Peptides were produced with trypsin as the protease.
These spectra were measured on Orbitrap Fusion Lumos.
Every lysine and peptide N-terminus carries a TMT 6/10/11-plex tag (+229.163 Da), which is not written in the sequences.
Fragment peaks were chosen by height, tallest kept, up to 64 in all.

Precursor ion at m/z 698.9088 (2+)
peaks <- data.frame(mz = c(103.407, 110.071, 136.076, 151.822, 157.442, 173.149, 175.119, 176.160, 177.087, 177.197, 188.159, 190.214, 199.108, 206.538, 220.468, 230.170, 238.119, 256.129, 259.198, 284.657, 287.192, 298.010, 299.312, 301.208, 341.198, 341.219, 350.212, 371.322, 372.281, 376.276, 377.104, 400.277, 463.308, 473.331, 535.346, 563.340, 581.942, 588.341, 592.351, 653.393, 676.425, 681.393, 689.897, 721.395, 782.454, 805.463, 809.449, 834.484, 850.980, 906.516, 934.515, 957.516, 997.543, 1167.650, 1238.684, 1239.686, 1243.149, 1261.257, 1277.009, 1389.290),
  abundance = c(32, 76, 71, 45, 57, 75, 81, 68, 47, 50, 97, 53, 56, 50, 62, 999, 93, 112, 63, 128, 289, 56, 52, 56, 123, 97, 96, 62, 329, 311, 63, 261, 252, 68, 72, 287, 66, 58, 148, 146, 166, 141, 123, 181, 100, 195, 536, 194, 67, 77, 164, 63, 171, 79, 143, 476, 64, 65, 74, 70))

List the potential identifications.
1. GIYLEESK - 0.99

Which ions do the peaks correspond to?
376.276 is y1 | 463.308 is y2 | 592.351 is y3 | 721.395 is y4 | 834.484 is y5 | 997.543 is y6 | 287.192 is b1 | 400.277 is b2 | 563.340 is b3 | 676.425 is b4 | 805.463 is b5 | 934.515 is b6 | 259.198 is a1 | 372.281 is a2 | 535.346 is a3 | 906.516 is a6 | 136.076 is Imm-Y | 230.170 is tag ion